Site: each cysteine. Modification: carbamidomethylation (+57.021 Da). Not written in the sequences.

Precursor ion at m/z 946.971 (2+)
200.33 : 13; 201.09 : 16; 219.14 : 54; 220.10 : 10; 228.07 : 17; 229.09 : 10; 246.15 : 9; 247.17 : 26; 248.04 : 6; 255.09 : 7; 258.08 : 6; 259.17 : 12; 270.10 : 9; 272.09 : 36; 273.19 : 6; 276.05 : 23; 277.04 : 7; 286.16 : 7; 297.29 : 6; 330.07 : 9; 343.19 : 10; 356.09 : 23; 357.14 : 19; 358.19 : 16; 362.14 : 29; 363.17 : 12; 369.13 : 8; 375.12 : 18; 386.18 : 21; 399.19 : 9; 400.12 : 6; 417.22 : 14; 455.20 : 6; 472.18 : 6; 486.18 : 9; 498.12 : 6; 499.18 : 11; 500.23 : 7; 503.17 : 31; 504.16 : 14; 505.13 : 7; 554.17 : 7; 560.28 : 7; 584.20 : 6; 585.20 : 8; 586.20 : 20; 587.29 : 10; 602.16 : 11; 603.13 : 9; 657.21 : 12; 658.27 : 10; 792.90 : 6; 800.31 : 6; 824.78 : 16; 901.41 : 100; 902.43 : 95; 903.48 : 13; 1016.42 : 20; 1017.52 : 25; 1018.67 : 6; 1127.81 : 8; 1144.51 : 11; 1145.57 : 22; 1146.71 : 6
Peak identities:
228.07: b2+
255.09: y2-NH3+
272.09: y2+
356.09: b3+
369.13: y3-NH3+
386.18: y3+
486.18: b4-NH3+
499.18: y4+
503.17: b4+
504.16: b4+ isotope
584.20: b5-H2O+
585.20: b5-NH3+
586.20: y5+
587.29: y5+ isotope
602.16: b5+
657.21: y6+
901.41: y8+
1016.42: y9+
1144.51: y10+
Rank 1: NIQM[Oxidation]VFQDPFASLNPR - 99%
Mods: oxidation on M4; Theoretical neutral mass: 1891.9251 Da; Share of listed intensity explained: 37%; Cleavages seen: 12 of 15; Species: Bacillus subtilis; Precursor neutral mass: 1891.927 Da

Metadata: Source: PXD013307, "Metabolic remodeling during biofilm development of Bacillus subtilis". The sample was taken from Bacillus subtilis subsp. subtilis NCIB 3610 = ATCC 6051 = DSM 10. Sample details: strain: NCIB 3610; material: pellicle biofilm cells; time: 32 h. Digestion protease: trypsin. Precursors were fragmented using HCD. The fragment scans are low resolution (about ±0.5 m/z).